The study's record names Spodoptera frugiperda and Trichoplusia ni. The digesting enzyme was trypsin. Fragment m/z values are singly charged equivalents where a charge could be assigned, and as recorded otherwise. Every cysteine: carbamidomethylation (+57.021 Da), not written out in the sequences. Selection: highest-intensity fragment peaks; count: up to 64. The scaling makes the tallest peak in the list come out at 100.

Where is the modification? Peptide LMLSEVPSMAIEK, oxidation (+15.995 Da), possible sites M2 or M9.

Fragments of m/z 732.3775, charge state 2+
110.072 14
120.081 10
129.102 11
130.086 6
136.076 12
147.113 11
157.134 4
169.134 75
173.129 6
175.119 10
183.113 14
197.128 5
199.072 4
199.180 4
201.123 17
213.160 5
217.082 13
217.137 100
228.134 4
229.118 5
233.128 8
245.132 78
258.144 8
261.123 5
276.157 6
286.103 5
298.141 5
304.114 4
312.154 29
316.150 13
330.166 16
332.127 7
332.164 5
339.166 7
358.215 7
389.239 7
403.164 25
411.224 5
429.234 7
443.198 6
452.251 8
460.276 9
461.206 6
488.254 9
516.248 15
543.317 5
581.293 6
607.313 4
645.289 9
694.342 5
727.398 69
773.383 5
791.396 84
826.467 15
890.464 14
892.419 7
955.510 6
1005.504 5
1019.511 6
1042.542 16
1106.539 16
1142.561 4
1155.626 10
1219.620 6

Localization to M9 is in line with b(2) at 245.132, y(7) at 791.396 and y(10) at 1106.539; localization to M2 is not. M9 bears the modification, and the peptide is LMLSEVPSM[Oxidation]AIEK.

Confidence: 0.99
Matched peaks: y(1)-H2O 129.102, y(1)-NH3 130.086, y(1) 147.113, int VP-CO 169.134, int LS-CO 173.129, int LS-H2O 183.113, int VP 197.128, int SE-H2O 199.072, int LS 201.123, int SE 217.082, a(2) 217.137, int EV 229.118, b(2) 245.132, y(2)-H2O 258.144, y(2) 276.157, int SEV-H2O 298.141, int LSE-H2O 312.154, int SEV 316.150, int LSE 330.166, int PSM[Oxidation] 332.127, int MLS 332.164, y(6)-NH3 2+ 339.166, b(3) 358.215, y(3) 389.239, int PSM[Oxidation]A 403.164, int LSEV 429.234, y(4) 460.276, int MLSE 461.206, int PSM[Oxidation]AI 516.248, y(5)-CH4SO 543.317, y(5) 607.313, int PSM[Oxidation]AIE 645.289, y(6) 694.342, y(7)-CH4SO 727.398, y(7)-H2O 773.383, y(7) 791.396, y(8)-CH4SO 826.467, y(8) 890.464, y(9)-CH4SO 955.510, y(9) 1019.511, y(10)-CH4SO 1042.542, y(10) 1106.539, y(11)-CH4SO 1155.626, y(11) 1219.620